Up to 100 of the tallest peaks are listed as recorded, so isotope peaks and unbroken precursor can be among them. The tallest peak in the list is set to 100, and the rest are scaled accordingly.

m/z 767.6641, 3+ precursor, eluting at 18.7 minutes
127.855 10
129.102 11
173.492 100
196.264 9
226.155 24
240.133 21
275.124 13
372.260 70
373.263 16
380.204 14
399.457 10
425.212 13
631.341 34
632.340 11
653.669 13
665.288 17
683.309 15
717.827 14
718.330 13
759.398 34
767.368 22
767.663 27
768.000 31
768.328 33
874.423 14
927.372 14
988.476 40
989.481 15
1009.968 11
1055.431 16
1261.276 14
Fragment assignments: 372.26 -> y3 +PKK, 631.34 -> y6 +SGD, 759.40 -> y8 +GA, 380.20 -> y8^2+, 874.42 -> y9 +D, 988.48 -> y11 +GG, 240.13 -> b2 +[Gln->pyro-Glu]-QK, 425.21 -> b4 +AN, 683.31 -> b6 +EE, 927.37 -> b8 +DE, 1055.43 -> b9 +Q, 129.10 -> y1-H2O, 665.29 -> b6-H2O, 767.66 -> precursor^3+, 226.16 -> internal PK, 373.26 -> y3 isotope, 632.34 -> y6 isotope, 768.00 -> precursor^3+ isotope, 768.33 -> precursor^3+ 2nd isotope, 989.48 -> y11 isotope
Interpretation: [Gln->pyro-Glu]-QKANEEDEQEEGGDGASGDPKK
Conf.: 0.90
Theoretical neutral mass: 2299.9677 Da; Explained intensity: 67%; Bond coverage: 10 of 21; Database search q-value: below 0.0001; Protein match: 28 kDa heat- and acid-stable phosphoprotein (Pdap1, Q3UHX2); Position in protein: 32-53; Observed mass: 2299.970 Da

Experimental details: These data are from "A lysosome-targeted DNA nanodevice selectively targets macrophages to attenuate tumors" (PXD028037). The sample under study is from Mus musculus. The proteins had been digested by trypsin. Mass spectrometer Orbitrap Fusion Lumos, fragmentation HCD.